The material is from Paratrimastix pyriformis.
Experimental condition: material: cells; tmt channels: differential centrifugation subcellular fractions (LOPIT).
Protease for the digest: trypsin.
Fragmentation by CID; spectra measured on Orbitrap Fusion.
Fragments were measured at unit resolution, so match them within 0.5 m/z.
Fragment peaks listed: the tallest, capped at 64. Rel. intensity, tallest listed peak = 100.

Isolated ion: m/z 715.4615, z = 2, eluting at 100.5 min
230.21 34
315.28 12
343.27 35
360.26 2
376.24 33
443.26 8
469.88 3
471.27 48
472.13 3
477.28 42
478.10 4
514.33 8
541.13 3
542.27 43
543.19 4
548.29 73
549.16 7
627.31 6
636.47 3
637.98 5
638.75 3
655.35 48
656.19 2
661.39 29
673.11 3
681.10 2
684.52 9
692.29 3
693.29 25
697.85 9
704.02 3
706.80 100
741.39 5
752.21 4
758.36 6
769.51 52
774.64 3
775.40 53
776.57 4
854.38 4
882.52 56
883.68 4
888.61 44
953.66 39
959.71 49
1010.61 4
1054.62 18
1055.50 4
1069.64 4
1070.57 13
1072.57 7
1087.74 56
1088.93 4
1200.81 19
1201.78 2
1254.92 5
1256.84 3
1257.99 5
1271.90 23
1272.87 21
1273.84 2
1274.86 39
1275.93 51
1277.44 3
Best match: [TMT6plex]-LQALNIATK[TMT6plex] (confidence 99%)
Error: +1.0 ppm; Intensity explained: 74%; Bonds covered: 8 of 8; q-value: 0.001; Species: Paratrimastix pyriformis; Measured neutral mass: 1428.908 Da; Specificity: one end was not made by the enzyme; Stretches of unproven order: none
Annotated peaks: {"376.24": "y1 +K[TMT6plex]", "477.28": "y2 +T", "548.29": "y3 +A", "661.39": "y4 +I", "775.40": "y5 +N", "888.61": "y6 +L", "959.71": "y7 +A", "1087.74": "y8 +Q", "343.27": "b1 +[TMT6plex]-L", "471.27": "b2 +Q", "542.27": "b3 +A", "655.35": "b4 +L", "769.51": "b5 +N", "882.52": "b6 +I", "953.66": "b7 +A", "1054.62": "b8 +T", "758.36": "y5-NH3", "1069.64": "y8-H2O", "1070.57": "y8-NH3", "315.28": "a1", "443.26": "a2", "514.33": "a3", "706.80": "p-H2O 2+", "472.13": "b2 iso1", "478.10": "y2 iso1", "543.19": "b3 iso1", "549.16": "y3 iso1", "656.19": "b4 iso1", "776.57": "y5 iso1", "883.68": "b6 iso1", "1055.50": "b8 iso1", "1088.93": "y8 iso1"}